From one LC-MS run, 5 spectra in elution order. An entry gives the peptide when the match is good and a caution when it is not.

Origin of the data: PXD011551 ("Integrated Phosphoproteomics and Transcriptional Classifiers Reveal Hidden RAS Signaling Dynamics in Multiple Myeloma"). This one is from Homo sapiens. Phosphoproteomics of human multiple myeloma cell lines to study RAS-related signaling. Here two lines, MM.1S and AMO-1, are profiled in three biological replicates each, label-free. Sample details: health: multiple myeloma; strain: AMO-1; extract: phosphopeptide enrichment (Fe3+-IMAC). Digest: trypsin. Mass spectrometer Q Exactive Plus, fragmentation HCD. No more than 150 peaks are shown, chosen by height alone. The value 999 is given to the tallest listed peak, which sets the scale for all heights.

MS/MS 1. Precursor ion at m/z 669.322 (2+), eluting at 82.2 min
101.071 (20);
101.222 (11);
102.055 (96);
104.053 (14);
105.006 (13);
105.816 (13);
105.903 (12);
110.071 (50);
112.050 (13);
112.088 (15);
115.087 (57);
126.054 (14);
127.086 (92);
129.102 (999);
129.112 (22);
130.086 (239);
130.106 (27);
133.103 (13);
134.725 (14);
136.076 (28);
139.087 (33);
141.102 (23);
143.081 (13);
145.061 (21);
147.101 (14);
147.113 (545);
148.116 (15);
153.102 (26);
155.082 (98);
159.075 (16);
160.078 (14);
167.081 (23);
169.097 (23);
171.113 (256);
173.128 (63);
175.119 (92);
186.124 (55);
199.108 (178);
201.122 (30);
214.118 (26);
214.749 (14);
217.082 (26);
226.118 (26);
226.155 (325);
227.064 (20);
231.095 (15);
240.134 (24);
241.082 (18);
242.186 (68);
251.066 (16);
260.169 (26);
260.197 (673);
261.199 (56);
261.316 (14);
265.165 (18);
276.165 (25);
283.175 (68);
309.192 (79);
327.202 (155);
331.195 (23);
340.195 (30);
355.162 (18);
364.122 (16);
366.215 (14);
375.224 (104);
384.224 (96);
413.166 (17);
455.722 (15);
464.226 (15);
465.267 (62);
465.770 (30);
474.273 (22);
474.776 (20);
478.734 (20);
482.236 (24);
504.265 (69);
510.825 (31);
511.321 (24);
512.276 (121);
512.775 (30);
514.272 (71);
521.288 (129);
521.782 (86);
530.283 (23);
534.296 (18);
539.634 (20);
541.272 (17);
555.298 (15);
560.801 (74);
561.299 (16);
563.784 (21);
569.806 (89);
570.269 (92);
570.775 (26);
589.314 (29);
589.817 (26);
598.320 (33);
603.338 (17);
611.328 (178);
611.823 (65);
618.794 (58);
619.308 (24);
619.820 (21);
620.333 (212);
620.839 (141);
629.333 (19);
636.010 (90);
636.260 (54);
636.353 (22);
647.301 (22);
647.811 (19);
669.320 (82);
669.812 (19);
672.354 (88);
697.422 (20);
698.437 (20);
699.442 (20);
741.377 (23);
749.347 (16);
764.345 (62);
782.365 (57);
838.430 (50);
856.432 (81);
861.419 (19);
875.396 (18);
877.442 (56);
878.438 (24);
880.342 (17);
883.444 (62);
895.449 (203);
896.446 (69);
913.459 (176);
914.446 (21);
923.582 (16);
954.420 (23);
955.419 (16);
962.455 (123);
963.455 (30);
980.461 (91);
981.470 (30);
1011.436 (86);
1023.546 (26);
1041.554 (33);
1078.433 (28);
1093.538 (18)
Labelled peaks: 147.113 (y1); 260.197 (y2); 375.224 (y3); 504.265 (y4); 603.338 (y5); 954.420 (y8); 1011.436 (y9); 570.269 (y10^2); 618.794 (y11^2); 199.108 (b2); 327.202 (b3); 384.224 (b4); 1078.433 (b10); 129.102 (y1-18); 130.086 (y1-17); 242.186 (y2-18); 672.354 (y6-98); 856.432 (y8-98); 913.459 (y9-98); 1041.554 (y10-98); 521.288 (y10-98^2); 569.806 (y11-98^2); 309.192 (b3-18); 366.215 (b4-18); 980.461 (b10-98); 1093.538 (b11-98); 171.113 (a2); 620.333 (precursor-98^2); 669.320 (precursor^2); 127.086 (int. GP-28); 155.082 (int. GP); 186.124 (int. KG); 226.155 (int. PK); 283.175 (int. PKG); 102.055 (immonium E); 130.106 (y1-18 isotope); 148.116 (y1 isotope); 261.199 (y2 isotope); 570.775 (y10^2 isotope); 620.839 (precursor-98^2 isotope); 955.419 (y8 isotope); 981.470 (b10-98 isotope)
Matches:
* TPKGPSS(+79.97)VEDIK (80%)
* TPKGPS(+79.97)SVEDIK (20%)
Same sequence; the site is what is uncertain.
Protein's organism: Homo sapiens

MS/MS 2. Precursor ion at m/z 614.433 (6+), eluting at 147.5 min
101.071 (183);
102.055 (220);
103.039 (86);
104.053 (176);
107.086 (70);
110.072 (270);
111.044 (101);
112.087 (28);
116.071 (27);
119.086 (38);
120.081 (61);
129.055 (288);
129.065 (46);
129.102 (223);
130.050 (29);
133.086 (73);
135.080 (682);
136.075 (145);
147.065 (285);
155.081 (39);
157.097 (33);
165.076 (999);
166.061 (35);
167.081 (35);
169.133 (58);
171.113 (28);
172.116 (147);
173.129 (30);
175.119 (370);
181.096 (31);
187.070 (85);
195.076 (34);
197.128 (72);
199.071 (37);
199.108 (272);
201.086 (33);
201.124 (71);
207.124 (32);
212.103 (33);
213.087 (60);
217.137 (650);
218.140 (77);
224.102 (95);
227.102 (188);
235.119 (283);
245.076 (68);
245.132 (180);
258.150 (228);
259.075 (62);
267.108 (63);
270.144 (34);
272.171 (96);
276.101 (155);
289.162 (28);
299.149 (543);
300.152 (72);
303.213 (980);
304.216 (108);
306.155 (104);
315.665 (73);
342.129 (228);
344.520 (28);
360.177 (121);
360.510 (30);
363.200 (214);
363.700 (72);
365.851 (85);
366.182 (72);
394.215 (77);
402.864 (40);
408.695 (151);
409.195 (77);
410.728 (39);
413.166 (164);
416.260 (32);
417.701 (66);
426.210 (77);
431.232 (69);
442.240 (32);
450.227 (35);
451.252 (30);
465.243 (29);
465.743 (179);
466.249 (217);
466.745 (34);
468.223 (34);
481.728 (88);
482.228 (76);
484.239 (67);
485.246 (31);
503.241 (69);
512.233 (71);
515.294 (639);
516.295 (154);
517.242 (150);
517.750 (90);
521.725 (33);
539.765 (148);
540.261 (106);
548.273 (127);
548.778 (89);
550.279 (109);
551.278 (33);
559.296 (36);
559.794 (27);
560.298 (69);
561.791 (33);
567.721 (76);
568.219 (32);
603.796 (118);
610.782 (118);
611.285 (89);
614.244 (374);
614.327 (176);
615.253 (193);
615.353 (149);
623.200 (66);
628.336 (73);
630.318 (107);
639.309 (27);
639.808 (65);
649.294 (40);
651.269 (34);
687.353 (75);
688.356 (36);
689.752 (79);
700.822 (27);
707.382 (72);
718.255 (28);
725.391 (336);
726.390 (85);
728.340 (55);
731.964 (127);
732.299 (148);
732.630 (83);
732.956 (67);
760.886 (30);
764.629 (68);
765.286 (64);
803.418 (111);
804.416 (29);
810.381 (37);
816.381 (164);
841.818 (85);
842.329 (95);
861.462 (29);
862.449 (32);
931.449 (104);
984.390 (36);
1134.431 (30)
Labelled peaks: 175.119 (y1); 303.213 (y2); 515.294 (y4); 258.150 (y4^2); 630.318 (y5); 315.665 (y5^2); 816.381 (y7); 408.695 (y7^2); 764.629 (y20^3); 245.132 (b2); 550.279 (b5); 803.418 (b8); 466.249 (b9^2); 539.765 (b10^2); 603.796 (b11^2); 639.309 (b12^2); 521.725 (y9-18^2); 651.269 (y12-98^2); 841.818 (y15-98^2); 984.390 (y18-98^2); 217.137 (a2); 306.155 (int. PHA); 342.129 (int. PED); 413.166 (int. PEDA); 512.233 (int. PEDAV); 559.296 (int. PHAPGV); 649.294 (int. PEDAVH); 101.071 (immonium Q); 102.055 (immonium E); 104.053 (immonium M); 110.072 (immonium H); 112.087 (immonium R-17); 218.140 (a2 isotope); 304.216 (y2 isotope); 409.195 (y7^2 isotope); 516.295 (y4 isotope); 540.261 (b10^2 isotope); 551.278 (b5 isotope); 804.416 (b8 isotope)
Matches:
* MLPHAPGVQM(+15.99)QAIPEDAVHEDS(+79.97)GDEDGEDPDKR (90%)
Calculated mass: 3680.5396 Da
Protein's organism: Homo sapiens
Order not fixed by the main ion series: M1-L2, P3-A5, P6-V8, P14-D26, G27-E28, P30-D31

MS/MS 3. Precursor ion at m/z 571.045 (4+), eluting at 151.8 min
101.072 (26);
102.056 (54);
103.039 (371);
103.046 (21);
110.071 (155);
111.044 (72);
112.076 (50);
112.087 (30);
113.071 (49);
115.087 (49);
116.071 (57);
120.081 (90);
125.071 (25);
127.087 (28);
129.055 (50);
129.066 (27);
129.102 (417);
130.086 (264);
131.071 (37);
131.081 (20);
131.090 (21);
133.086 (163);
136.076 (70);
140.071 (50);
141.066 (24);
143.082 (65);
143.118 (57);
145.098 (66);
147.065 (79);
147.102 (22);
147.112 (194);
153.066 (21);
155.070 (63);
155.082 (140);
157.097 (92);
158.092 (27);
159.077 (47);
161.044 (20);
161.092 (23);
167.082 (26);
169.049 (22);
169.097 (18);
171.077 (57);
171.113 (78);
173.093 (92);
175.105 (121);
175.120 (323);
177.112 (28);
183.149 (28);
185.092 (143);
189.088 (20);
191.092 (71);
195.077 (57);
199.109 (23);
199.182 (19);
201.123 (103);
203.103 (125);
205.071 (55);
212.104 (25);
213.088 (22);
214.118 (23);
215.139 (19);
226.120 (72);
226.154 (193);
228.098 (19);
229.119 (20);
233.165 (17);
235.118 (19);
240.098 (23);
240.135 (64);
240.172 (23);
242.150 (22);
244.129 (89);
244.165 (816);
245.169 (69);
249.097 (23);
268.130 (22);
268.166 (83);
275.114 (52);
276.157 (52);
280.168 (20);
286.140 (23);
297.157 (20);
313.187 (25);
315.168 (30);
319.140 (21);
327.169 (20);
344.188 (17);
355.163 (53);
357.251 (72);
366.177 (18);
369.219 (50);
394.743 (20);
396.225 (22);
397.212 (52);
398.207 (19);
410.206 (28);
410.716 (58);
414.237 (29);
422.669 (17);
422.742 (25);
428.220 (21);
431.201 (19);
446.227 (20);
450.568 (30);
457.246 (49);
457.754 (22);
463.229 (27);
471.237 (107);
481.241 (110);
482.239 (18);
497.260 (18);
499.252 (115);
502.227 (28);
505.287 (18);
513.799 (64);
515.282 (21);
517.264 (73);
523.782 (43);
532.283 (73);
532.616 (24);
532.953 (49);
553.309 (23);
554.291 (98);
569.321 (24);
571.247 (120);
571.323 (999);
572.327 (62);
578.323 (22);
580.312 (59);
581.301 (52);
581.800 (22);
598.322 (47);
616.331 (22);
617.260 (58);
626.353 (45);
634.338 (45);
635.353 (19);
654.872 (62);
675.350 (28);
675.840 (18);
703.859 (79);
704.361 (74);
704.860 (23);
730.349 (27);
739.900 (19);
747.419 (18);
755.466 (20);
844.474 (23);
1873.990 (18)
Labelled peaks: 147.112 (y1); 244.165 (y2); 357.251 (y3); 755.466 (y7); 675.350 (y12^2); 450.568 (y12^3); 703.859 (y13^2); 203.103 (b2); 446.227 (b5); 517.264 (b6); 616.331 (b7); 129.102 (y1-18); 130.086 (y1-17); 226.154 (y2-18); 626.353 (y12-98^2); 654.872 (y13-98^2); 185.092 (b2-18); 286.140 (b3-18); 428.220 (b5-18); 499.252 (b6-18); 598.322 (b7-18); 175.105 (a2); 276.157 (a3); 214.118 (int. AAA); 226.120 (int. TAA-18); 242.150 (int. AAV); 244.129 (int. TAA); 313.187 (int. AAAV); 315.168 (int. TAAA); 112.087 (immonium R-17); 131.090 (y1-17 isotope); 245.169 (y2 isotope); 704.361 (y13^2 isotope); 704.860 (y13^2 2nd isotope)
Matches:
* TTTAAAVASTGPSSRS(+79.97)PSTLLPK (55%)
* TTTAAAVASTGPSSRSPS(+79.97)TLLPK (15%)
* TTTAAAVASTGPSSRSPST(+79.97)LLPK (10%)
* TTTAAAVASTGPS(+79.97)SRSPSTLLPK (5%)
Same sequence; the site is what is uncertain.
Protein's organism: Homo sapiens

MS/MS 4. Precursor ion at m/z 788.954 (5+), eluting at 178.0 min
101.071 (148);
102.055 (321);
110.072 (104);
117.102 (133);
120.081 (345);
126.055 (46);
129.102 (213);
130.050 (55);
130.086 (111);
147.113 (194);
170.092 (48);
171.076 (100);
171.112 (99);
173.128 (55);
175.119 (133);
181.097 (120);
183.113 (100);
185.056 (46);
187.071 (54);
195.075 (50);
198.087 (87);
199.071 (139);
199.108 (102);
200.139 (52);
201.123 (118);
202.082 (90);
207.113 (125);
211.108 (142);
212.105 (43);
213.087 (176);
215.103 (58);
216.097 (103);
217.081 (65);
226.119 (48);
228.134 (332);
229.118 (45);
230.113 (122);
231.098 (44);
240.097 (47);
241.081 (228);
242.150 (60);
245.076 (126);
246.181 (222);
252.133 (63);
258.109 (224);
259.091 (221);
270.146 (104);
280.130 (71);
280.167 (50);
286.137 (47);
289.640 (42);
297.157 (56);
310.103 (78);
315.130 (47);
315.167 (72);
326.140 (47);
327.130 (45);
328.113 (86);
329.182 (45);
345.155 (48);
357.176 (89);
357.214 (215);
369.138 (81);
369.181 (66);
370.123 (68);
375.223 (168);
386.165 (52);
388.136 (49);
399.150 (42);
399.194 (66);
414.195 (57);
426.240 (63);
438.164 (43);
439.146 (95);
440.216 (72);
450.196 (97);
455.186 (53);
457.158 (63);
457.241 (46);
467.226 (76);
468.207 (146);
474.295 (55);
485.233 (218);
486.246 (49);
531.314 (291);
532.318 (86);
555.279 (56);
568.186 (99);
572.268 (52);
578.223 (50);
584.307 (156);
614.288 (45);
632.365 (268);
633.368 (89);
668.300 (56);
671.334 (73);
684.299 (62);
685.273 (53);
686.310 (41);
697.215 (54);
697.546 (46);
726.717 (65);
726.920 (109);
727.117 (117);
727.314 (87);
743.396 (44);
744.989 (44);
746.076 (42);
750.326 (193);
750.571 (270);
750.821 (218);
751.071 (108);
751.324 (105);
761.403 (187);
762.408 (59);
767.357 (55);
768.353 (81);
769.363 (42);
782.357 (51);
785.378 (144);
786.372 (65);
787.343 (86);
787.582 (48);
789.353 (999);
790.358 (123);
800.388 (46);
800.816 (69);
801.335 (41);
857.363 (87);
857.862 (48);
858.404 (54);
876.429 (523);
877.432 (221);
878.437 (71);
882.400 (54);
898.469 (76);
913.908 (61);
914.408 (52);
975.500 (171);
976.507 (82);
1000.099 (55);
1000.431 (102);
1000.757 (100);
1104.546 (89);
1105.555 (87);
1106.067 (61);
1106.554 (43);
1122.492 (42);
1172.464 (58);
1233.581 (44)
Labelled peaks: 147.113 (y1); 246.181 (y2); 375.223 (y3); 474.295 (y4); 531.314 (y5); 632.365 (y6); 761.403 (y7); 876.429 (y8); 975.500 (y9); 1104.546 (y10); 1233.581 (y11); 228.134 (b2); 414.195 (b4); 485.233 (b5); 584.307 (b6); 671.334 (b7); 785.378 (b8); 898.469 (b9); 129.102 (y1-18); 130.086 (y1-17); 357.214 (y3-18); 743.396 (y7-18); 211.108 (b2-17); 467.226 (b5-18); 468.207 (b5-17); 768.353 (b8-17); 200.139 (a2); 457.241 (a5); 240.097 (int. GEA-18); 258.109 (int. GEA); 286.137 (int. GVE); 297.157 (int. SNI-18); 315.130 (int. QGE); 315.167 (int. SNI); 329.182 (int. TVQ); 357.176 (int. VQE); 370.123 (int. EEE-18); 386.165 (int. QGEA); 388.136 (int. EEE); 555.279 (int. PTVQE); 101.071 (immonium Q); 102.055 (immonium E); 532.318 (y5 isotope); 633.368 (y6 isotope); 762.408 (y7 isotope); 769.363 (b8-17 isotope); 877.432 (y8 isotope); 878.437 (y8 2nd isotope); 976.507 (y9 isotope); 1105.555 (y10 isotope); 1106.554 (y10 2nd isotope)
Matches:
* VQGEAVSNIQENTQT(+79.97)PTVQEESEEEEVDETGVEVK (55%)
* VQGEAVSNIQENTQTPTVQEES(+79.97)EEEEVDETGVEVK (15%)
* VQGEAVSNIQENT(+79.97)QTPTVQEESEEEEVDETGVEVK (15%)
* VQGEAVSNIQENTQTPT(+79.97)VQEESEEEEVDETGVEVK (10%)
Same sequence; the site is what is uncertain.
Protein's organism: Homo sapiens

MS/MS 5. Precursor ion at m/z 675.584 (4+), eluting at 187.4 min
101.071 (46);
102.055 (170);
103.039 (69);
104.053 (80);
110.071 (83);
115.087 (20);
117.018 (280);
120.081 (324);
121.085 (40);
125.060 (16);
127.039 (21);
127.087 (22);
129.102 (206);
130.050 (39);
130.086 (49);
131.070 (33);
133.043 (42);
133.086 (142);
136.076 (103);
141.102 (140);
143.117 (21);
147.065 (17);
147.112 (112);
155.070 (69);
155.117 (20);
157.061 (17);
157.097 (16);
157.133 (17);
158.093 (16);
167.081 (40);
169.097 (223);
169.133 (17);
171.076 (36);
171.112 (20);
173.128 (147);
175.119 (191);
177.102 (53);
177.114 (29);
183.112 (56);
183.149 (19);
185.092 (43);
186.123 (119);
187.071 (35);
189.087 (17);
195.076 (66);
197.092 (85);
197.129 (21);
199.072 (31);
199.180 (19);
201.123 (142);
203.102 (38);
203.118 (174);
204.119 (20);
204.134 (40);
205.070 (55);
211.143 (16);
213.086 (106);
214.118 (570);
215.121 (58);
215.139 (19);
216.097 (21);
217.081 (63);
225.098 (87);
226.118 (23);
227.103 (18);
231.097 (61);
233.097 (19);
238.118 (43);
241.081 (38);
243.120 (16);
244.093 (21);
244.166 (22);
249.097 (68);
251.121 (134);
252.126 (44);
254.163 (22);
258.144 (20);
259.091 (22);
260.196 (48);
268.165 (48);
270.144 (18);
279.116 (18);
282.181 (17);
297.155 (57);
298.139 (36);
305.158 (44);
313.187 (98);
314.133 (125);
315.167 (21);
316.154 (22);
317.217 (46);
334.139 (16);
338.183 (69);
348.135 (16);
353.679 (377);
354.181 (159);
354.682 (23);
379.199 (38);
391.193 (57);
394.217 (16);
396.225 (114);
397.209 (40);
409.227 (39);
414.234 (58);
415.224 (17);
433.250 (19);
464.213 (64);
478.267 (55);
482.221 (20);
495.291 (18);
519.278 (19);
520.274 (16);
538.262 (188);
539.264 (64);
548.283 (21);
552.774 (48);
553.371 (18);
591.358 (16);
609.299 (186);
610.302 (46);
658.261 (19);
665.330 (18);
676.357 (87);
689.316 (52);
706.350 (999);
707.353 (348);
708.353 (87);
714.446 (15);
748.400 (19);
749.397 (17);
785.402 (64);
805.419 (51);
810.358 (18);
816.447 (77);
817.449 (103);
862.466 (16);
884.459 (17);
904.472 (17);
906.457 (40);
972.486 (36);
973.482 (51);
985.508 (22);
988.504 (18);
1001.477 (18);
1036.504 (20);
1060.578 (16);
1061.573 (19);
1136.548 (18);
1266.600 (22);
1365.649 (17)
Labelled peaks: 175.119 (y1); 391.193 (y3); 538.262 (y4); 609.299 (y5); 706.350 (y6); 353.679 (y6^2); 805.419 (y7); 1136.548 (y10); 1036.504 (y18^2); 214.118 (b2); 313.187 (b3); 414.234 (b4); 904.472 (b8); 1060.578 (b9); 158.093 (y1-17); 197.092 (b2-17); 396.225 (b4-18); 397.209 (b4-17); 495.291 (b5-18); 186.123 (a2); 141.102 (int. PA-28); 169.097 (int. PA); 169.133 (int. VP-28); 173.128 (int. VT-28); 183.112 (int. VT-18); 189.087 (int. SE-28); 197.129 (int. VP); 199.072 (int. SE-18); 201.123 (int. VT); 203.102 (int. TE-28); 213.086 (int. TE-18); 217.081 (int. SE); 231.097 (int. TE); 254.163 (int. RP); 268.165 (int. VPA); 270.144 (int. PAT); 297.155 (int. NVT-18); 315.167 (int. NVT); 548.283 (int. DYIR); 102.055 (immonium E); 120.081 (immonium F); 136.076 (immonium Y); 121.085 (immonium F isotope); 215.121 (b2 isotope); 354.181 (y6^2 isotope); 354.682 (y6^2 2nd isotope); 539.264 (y4 isotope); 610.302 (y5 isotope); 707.353 (y6 isotope); 708.353 (y6 2nd isotope); 1061.573 (b9 isotope)
Matches:
* VNVTVDYIRPAS(+79.97)PATETVPAFSER (70%)
* VNVTVDY(+79.97)IRPASPATETVPAFSER (10%)
* VNVTVDYIRPASPAT(+79.97)ETVPAFSER (10%)
Same sequence; the site is what is uncertain.
Protein's organism: Homo sapiens